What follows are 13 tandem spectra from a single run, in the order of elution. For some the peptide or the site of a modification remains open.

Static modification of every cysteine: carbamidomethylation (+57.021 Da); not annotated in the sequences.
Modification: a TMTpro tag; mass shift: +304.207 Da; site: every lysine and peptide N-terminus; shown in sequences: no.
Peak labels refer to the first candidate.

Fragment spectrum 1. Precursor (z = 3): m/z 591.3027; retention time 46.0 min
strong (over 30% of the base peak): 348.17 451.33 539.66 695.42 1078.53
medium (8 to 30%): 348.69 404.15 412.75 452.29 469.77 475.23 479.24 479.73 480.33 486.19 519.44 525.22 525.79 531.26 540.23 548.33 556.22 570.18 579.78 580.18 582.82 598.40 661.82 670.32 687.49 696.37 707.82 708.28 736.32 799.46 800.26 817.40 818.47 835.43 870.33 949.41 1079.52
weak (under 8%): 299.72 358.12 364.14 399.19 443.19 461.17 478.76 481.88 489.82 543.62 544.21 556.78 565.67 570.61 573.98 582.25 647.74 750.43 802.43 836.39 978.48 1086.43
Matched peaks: -
Call: unidentified
Measured neutral mass: 1770.886 Da

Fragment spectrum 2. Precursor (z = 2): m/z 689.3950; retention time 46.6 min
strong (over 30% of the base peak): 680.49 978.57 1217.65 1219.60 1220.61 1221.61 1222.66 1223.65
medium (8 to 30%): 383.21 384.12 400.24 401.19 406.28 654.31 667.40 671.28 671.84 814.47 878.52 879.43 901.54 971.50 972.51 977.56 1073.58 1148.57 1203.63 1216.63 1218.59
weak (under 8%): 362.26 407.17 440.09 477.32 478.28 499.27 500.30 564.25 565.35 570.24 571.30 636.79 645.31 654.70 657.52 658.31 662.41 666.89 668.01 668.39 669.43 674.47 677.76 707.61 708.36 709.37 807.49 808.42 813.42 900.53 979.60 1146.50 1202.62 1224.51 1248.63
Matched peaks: -
Call: no confident match
Measured neutral mass: 1376.775 Da

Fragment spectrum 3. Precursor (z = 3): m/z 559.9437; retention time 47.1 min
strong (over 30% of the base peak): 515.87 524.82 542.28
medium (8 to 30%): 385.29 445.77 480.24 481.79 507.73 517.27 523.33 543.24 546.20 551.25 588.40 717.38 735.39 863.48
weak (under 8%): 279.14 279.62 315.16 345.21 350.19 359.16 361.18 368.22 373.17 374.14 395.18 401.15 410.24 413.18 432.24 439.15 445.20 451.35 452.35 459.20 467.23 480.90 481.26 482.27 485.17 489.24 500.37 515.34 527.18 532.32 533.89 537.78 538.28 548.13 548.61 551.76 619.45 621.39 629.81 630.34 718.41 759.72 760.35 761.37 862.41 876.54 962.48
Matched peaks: -
Call: unknown
Measured neutral mass: 1676.809 Da

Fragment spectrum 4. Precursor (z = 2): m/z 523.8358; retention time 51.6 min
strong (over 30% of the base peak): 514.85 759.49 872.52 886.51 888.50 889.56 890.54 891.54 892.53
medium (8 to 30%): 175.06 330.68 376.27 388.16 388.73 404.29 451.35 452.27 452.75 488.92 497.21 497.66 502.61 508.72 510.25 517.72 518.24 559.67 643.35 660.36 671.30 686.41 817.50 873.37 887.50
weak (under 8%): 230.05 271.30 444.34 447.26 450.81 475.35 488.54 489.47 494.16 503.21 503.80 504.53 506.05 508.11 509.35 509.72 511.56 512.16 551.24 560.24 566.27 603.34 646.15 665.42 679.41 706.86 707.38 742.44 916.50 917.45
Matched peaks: 514.85 [p-H2O++], 872.52 [b6], 759.49 [b5], 643.35 [y6], 404.29 [b1], 660.36 [b4], 175.06 [y1], 376.27 [a1], 873.37 [b6 isotope], 603.34 [b3], 475.35 [b2], 742.44 [b5-NH3], 447.26 [a2], 444.34 [y4]
Call: VAQGVIR [70%]
Measured neutral mass: 1045.657 Da

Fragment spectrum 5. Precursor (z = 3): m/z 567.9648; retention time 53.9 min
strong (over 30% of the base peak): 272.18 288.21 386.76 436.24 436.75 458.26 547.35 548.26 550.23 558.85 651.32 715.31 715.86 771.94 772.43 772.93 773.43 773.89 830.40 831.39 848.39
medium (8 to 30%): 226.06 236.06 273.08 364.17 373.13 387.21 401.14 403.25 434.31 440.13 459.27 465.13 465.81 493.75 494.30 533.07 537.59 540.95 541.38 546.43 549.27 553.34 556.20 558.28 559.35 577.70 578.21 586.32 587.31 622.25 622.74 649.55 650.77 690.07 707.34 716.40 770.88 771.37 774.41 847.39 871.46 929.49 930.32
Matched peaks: -
Call: no reliable match
Measured neutral mass: 1700.873 Da

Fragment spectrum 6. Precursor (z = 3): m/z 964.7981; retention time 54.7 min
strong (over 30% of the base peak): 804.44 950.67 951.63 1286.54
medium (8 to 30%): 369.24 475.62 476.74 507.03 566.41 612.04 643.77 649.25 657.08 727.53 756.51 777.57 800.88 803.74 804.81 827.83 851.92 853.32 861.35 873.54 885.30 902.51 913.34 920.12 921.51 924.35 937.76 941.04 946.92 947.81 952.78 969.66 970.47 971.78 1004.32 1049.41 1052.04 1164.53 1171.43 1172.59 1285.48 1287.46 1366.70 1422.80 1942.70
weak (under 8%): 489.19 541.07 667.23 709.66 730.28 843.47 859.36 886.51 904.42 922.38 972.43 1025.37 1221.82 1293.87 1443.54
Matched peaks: -
Call: no reliable match
Measured neutral mass: 2891.372 Da

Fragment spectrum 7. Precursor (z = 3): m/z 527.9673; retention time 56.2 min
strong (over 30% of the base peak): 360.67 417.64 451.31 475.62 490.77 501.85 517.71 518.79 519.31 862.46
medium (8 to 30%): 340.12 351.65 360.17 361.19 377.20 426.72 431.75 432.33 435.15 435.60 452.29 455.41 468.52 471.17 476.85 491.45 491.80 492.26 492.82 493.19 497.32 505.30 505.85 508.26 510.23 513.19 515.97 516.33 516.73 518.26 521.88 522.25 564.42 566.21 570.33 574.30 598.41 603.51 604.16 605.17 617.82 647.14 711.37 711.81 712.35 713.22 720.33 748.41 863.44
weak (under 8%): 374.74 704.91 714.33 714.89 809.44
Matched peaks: 360.67 [y4++], 862.46 [b5], 451.31 [y1], 417.64 [y5++], 431.75 [b5++], 505.30 [b2-H2O], 720.33 [y4], 748.41 [b4], 863.44 [b5 isotope], 508.26 [y2], 566.21 [b8++ or y8++], 374.74 [b4++]
Call: FAPQNPDGK [65%]
Measured neutral mass: 1580.880 Da

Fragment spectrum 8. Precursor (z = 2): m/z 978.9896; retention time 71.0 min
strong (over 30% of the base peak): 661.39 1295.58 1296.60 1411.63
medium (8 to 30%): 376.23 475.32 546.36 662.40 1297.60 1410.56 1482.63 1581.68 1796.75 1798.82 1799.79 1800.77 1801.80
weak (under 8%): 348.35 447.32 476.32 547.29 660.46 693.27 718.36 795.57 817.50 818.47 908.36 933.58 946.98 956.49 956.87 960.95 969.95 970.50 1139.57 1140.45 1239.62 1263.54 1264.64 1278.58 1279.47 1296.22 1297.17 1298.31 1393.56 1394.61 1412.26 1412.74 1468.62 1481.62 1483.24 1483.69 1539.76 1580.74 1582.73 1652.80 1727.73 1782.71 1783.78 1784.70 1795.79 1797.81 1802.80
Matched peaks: -
Call: no peptide assigned
Measured neutral mass: 1955.965 Da

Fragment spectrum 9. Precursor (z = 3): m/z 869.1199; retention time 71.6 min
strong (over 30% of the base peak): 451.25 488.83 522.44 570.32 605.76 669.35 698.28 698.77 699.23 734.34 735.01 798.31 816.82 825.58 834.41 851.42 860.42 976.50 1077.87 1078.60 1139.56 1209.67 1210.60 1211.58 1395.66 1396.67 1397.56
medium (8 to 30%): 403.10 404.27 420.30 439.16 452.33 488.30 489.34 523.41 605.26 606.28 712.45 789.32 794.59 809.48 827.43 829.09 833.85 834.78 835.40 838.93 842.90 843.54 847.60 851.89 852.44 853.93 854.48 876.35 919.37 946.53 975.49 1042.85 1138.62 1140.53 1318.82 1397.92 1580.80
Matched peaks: -
Call: no confident match
Measured neutral mass: 2604.338 Da

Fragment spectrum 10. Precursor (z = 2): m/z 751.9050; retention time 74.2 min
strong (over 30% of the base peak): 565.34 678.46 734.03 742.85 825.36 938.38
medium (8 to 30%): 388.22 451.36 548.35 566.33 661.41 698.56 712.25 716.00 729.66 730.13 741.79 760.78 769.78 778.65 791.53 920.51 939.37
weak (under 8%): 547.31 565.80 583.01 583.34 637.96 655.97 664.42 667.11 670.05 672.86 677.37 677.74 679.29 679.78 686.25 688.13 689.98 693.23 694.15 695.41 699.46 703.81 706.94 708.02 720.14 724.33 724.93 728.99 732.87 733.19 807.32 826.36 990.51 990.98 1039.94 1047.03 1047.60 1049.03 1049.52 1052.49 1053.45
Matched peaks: 938.38 [b5], 565.34 [y4], 742.85 [p-H2O++], 712.25 [y5], 791.53 [b4], 548.35 [y4-NH3], 920.51 [b5-H2O], 939.37 [b5 isotope], 1052.49 [y8-NH3], 547.31 [b2], 695.41 [y5-NH3]
Call: ELEDFHRPR [35%]
Measured neutral mass: 1501.795 Da

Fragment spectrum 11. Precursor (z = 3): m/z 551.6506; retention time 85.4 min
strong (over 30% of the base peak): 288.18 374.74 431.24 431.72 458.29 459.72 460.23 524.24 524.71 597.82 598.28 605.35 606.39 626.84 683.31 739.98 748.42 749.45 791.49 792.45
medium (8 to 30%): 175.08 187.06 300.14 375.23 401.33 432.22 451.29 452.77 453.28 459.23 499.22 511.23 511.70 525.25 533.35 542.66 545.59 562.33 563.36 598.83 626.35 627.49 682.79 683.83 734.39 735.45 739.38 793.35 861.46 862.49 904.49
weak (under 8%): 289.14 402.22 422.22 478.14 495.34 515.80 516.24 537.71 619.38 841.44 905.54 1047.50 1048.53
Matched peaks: -
Call: no peptide assigned
Measured neutral mass: 1651.930 Da

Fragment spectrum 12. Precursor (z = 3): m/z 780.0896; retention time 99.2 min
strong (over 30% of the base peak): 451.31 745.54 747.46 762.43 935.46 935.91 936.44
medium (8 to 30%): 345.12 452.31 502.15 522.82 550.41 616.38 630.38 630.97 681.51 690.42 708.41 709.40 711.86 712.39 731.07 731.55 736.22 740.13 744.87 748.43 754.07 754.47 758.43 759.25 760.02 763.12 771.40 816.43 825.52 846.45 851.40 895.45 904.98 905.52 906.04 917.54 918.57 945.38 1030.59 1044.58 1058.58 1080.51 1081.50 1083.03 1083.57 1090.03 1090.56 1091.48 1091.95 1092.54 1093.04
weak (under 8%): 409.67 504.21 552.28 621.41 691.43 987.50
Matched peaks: -
Call: no confident match
Measured neutral mass: 2337.247 Da

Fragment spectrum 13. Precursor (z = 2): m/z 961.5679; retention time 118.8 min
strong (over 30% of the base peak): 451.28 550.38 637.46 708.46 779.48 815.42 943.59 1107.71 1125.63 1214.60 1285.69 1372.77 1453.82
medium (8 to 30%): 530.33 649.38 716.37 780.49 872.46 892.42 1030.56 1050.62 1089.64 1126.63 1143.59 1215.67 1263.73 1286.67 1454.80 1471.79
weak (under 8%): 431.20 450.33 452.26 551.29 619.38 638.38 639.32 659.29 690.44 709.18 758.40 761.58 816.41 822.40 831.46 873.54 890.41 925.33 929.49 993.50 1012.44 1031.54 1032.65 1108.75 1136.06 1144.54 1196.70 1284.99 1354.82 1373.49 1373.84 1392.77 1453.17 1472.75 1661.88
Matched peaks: -
Call: no confident match
Measured neutral mass: 1921.121 Da

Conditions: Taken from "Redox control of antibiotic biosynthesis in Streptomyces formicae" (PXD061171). Sample origin: Streptomyces formicae. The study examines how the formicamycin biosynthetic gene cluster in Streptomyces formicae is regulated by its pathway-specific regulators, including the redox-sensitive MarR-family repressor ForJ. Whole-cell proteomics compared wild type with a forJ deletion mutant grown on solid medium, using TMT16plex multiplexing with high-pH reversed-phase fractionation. Conditions of this sample: material: whole-cell biomass; medium: SFM agar; time: 5 days growth. Peptides were produced with trypsin as the protease. The measurements used Orbitrap Eclipse as the mass spectrometer and CID for fragmentation. The fragment scans are low resolution (about ±0.5 m/z).